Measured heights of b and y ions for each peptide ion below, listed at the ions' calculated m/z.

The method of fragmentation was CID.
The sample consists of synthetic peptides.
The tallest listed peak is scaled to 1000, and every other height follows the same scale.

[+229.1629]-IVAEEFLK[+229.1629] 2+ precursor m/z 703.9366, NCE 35
- 343.254 (500) "b1+"
- 376.276 (370) "y1+"
- 442.323 (330) "b2+"
- 489.360 (210) "y2+"
- 513.360 (210) "b3+"
- 636.428 (480) "y3+"
- 642.402 (370) "b4+"
- 765.471 (400) "y4+"
- 771.445 (390) "b5+"
- 894.513 (370) "y5+"
- 918.513 (330) "b6+"
- 965.551 (760) "y6+"
- 1031.597 (310) "b7+"
- 1064.619 (1000) "y7+"

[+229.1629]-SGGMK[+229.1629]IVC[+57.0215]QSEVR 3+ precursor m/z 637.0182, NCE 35
- 274.187 (240) "y2+"
- 317.202 (20) "b1+"
- 431.245 (10) "b3+"
- 460.275 (90) "b5++"
- 490.262 (20) "y4+"
- 516.817 (120) "b6++"
- 562.286 (20) "b4+"
- 566.352 (230) "b7++"
- 618.321 (20) "y5+"
- 646.367 (70) "b8++"
- 674.384 (20) "y9++"
- 710.396 (140) "b9++"
- 739.905 (50) "y10++"
- 753.912 (170) "b10++"
- 768.415 (30) "y11++"
- 778.351 (60) "y6+"
- 796.926 (60) "y12++"
- 818.434 (1000) "b11++"
- 867.968 (190) "b12++"
- 877.420 (820) "y7+"
- 990.504 (20) "y8+"
- 1131.696 (20) "b7+"
- 1478.802 (10) "y10+"

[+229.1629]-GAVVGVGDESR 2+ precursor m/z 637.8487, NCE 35
- 262.151 (530) "y2+"
- 287.192 (60) "b1+"
- 358.229 (190) "b2+"
- 391.194 (590) "y3+"
- 457.297 (340) "b3+"
- 506.221 (10) "y4+"
- 556.366 (320) "b4+"
- 563.242 (80) "y5+"
- 613.387 (220) "b5+"
- 662.310 (40) "y6+"
- 712.456 (280) "b6+"
- 719.332 (250) "y7+"
- 769.477 (70) "b7+"
- 818.400 (220) "y8+"
- 884.504 (1000) "b8+"
- 917.469 (120) "y9+"
- 988.506 (70) "y10+"
- 1013.547 (640) "b9+"
- 1100.578 (110) "b10+"

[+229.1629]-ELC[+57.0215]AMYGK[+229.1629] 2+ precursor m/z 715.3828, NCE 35
- 359.213 (850) "b1+"
- 376.276 (210) "y1+"
- 433.297 (750) "y2+"
- 472.297 (560) "b2+"
- 596.361 (950) "y3+"
- 632.328 (600) "b3+"
- 703.365 (550) "b4+"
- 727.401 (580) "y4+"
- 798.438 (700) "y5+"
- 834.405 (770) "b5+"
- 958.469 (1000) "y6+"
- 997.468 (470) "b6+"
- 1054.490 (190) "b7+"
- 1071.553 (850) "y7+"

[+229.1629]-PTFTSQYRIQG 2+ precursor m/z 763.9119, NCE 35
- 317.182 (30) "y3+"
- 327.223 (10) "b1+"
- 428.271 (220) "b2+"
- 473.283 (90) "y4+"
- 575.339 (300) "b3+"
- 600.804 (10) "y10++"
- 605.825 (650) "b8++"
- 636.346 (180) "y5+"
- 662.367 (200) "b9++"
- 676.387 (340) "b4+"
- 726.396 (1000) "b10++"
- 851.437 (310) "y7+"
- 891.477 (560) "b6+"
- 952.485 (490) "y8+"
- 1054.541 (210) "b7+"
- 1099.553 (330) "y9+"
- 1200.601 (210) "y10+"
- 1210.642 (30) "b8+"
- 1323.726 (20) "b9+"

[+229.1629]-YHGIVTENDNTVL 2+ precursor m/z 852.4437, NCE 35
- 393.234 (54) "b1+"
- 530.292 (108) "b2+"
- 572.303 (54) "b8++"
- 587.314 (27) "b3+"
- 629.817 (378) "b9++"
- 675.331 (54) "y6+"
- 686.838 (595) "b10++"
- 700.398 (216) "b4+"
- 737.362 (1000) "b11++"
- 786.896 (757) "b12++"
- 799.466 (459) "b5+"
- 804.373 (27) "y7+"
- 900.514 (54) "b6+"
- 905.421 (54) "y8+"
- 1029.557 (243) "b7+"
- 1143.600 (81) "b8+"
- 1174.595 (27) "y11+"
- 1258.627 (135) "b9+"
- 1372.669 (27) "b10+"

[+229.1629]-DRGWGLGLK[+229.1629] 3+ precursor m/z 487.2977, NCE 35
- 188.642 (20) "y1++"
- 245.184 (31) "y2++"
- 251.153 (112) "b2++"
- 273.694 (10) "y3++"
- 279.664 (51) "b3++"
- 330.236 (31) "y4++"
- 345.197 (214) "b1+"
- 358.747 (71) "y5++"
- 372.703 (41) "b4++"
- 376.276 (602) "y1+"
- 401.214 (245) "b5++"
- 451.787 (51) "y6++"
- 457.756 (255) "b6++"
- 480.297 (82) "y7++"
- 489.360 (31) "y2+"
- 501.298 (31) "b2+"
- 542.809 (122) "b8++"
- 546.381 (1000) "y3+"
- 558.320 (500) "b3+"
- 659.465 (133) "y4+"
- 716.487 (102) "y5+"
- 744.399 (20) "b4+"
- 801.421 (41) "b5+"
- 902.566 (31) "y6+"
- 914.505 (31) "b6+"
- 959.588 (61) "y7+"
- 971.526 (20) "b7+"
- 1084.610 (20) "b8+"

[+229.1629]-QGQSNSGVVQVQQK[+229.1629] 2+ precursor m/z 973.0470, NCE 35
- 358.229 (270) "b1+"
- 376.276 (450) "y1+"
- 415.250 (150) "b2+"
- 504.334 (460) "y2+"
- 543.309 (390) "b3+"
- 630.341 (210) "b4+"
- 632.393 (950) "y3+"
- 658.380 (10) "y10++"
- 731.461 (730) "y4+"
- 744.384 (490) "b5+"
- 794.436 (20) "y13++"
- 831.416 (310) "b6+"
- 859.520 (1000) "y5+"
- 888.437 (480) "b7+"
- 958.588 (720) "y6+"
- 987.506 (830) "b8+"
- 1057.657 (140) "y7+"
- 1086.574 (950) "b9+"
- 1114.678 (410) "y8+"
- 1201.710 (390) "y9+"
- 1214.633 (770) "b10+"
- 1313.701 (660) "b11+"
- 1315.753 (360) "y10+"
- 1402.785 (380) "y11+"
- 1441.760 (390) "b12+"
- 1530.844 (60) "y12+"
- 1569.818 (340) "b13+"
- 1587.865 (540) "y13+"

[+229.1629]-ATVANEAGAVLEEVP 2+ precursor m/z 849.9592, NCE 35
- 756.414 (83) "y7+"
- 886.483 (167) "b7+"
- 943.505 (83) "b8+"
- 1014.542 (333) "b9+"
- 1113.610 (1000) "b10+"
- 1226.694 (250) "b11+"
- 1355.737 (83) "b12+"

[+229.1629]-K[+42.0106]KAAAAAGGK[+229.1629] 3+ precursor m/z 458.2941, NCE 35
- 281.182 (20) "y4++"
- 300.208 (20) "b3++"
- 316.700 (20) "y5++"
- 335.726 (60) "b4++"
- 352.219 (20) "y6++"
- 371.245 (150) "b5++"
- 376.276 (80) "y1+"
- 387.737 (20) "y7++"
- 400.276 (20) "b1+"
- 406.763 (250) "b6++"
- 423.256 (20) "y8++"
- 433.297 (210) "y2+"
- 442.282 (1000) "b7++"
- 470.793 (210) "b8++"
- 487.303 (10) "y9++"
- 490.319 (470) "y3+"
- 499.303 (50) "b9++"
- 528.371 (20) "b2+"
- 561.356 (150) "y4+"
- 599.408 (30) "b3+"
- 632.393 (70) "y5+"
- 670.445 (20) "b4+"
- 703.430 (30) "y6+"
- 741.482 (20) "b5+"

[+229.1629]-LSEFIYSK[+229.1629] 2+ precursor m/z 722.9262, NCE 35
- 343.254 (340) "b1+"
- 376.276 (260) "y1+"
- 430.286 (220) "b2+"
- 443.765 (20) "y5++"
- 463.308 (490) "y2+"
- 559.329 (750) "b3+"
- 626.371 (1000) "y3+"
- 706.397 (670) "b4+"
- 739.455 (440) "y4+"
- 819.481 (710) "b5+"
- 886.524 (760) "y5+"
- 982.545 (360) "b6+"
- 1015.566 (250) "y6+"
- 1069.577 (160) "b7+"
- 1102.598 (820) "y7+"

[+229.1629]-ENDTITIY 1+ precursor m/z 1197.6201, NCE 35
- 359.213 (20) "b1+"
- 473.256 (50) "b2+"
- 588.283 (700) "b3+"
- 689.330 (400) "b4+"
- 802.414 (700) "b5+"
- 903.462 (760) "b6+"
- 1016.546 (1000) "b7+"

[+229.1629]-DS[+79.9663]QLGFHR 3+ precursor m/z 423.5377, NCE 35
- 156.593 (40) "y2++"
- 175.119 (130) "y1+"
- 230.127 (120) "y3++"
- 258.638 (430) "y4++"
- 312.178 (160) "y2+"
- 315.180 (200) "y5++"
- 345.197 (90) "b1+"
- 379.209 (130) "y6++"
- 459.246 (240) "y3+"
- 462.708 (90) "y7++"
- 512.195 (90) "b2+"
- 516.268 (1000) "y4+"
- 547.747 (110) "b7++"
- 629.352 (60) "y5+"
- 640.254 (310) "b3+"
- 753.338 (100) "b4+"
- 810.360 (30) "b5+"